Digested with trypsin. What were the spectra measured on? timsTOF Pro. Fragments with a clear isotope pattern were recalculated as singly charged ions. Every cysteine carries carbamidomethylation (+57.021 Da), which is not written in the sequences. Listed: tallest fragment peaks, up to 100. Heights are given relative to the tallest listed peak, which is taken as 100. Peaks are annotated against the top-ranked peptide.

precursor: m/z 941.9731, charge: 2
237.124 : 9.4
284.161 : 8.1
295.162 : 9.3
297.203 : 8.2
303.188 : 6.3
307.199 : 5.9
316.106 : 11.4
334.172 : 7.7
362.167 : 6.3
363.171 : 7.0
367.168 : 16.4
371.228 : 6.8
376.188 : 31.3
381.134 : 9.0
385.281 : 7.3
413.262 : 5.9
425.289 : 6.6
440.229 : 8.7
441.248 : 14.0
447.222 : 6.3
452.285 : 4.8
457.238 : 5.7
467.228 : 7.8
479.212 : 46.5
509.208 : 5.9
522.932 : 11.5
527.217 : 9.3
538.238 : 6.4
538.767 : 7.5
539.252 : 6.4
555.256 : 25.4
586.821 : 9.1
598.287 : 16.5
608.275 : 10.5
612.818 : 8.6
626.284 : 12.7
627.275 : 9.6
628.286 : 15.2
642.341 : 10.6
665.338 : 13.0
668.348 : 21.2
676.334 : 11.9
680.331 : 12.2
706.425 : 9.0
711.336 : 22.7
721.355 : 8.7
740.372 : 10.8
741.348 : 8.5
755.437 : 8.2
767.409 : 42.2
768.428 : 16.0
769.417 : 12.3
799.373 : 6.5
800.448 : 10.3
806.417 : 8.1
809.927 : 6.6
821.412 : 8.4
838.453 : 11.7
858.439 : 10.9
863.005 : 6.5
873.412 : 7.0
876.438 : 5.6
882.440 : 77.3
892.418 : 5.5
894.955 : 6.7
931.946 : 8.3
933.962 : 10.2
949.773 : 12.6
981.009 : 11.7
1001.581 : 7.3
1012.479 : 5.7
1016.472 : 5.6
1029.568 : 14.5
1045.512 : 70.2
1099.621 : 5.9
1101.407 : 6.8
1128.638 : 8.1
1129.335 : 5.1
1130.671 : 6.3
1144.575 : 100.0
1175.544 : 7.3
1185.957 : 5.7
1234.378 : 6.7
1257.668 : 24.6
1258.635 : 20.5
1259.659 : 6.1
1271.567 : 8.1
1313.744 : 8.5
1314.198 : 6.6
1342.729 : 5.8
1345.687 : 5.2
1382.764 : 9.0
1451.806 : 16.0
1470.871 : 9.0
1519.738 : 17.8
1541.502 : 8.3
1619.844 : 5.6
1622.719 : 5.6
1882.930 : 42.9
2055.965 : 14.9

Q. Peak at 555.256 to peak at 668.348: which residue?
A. Delta = 113.092; match: leucine or isoleucine (L/I) (residue mass 113.084).

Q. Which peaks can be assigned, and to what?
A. 237.124 [a2]; 376.188 [int(DFL)]; 440.229 [y3]; 479.212 [b4]; 538.238 [y4-NH3]; 555.256 [y4]; 598.287 [a5]; 608.275 [b5-H2O]; 626.284 [b5]; 668.348 [y5]; 721.355 [b6-H2O]; 767.409 [y6]; 809.927 [y13++]; 882.440 [y7]; 1045.512 [y8]; 1144.575 [y9]; 1257.668 [y10]; 1519.738 [y12]; 1882.930 [precursor]

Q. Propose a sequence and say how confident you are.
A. TYVDFLVYDVLDQHR
Estimated confidence: confident

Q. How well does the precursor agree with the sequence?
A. m/z (calc) = 941.9703; error = +2.9 ppm.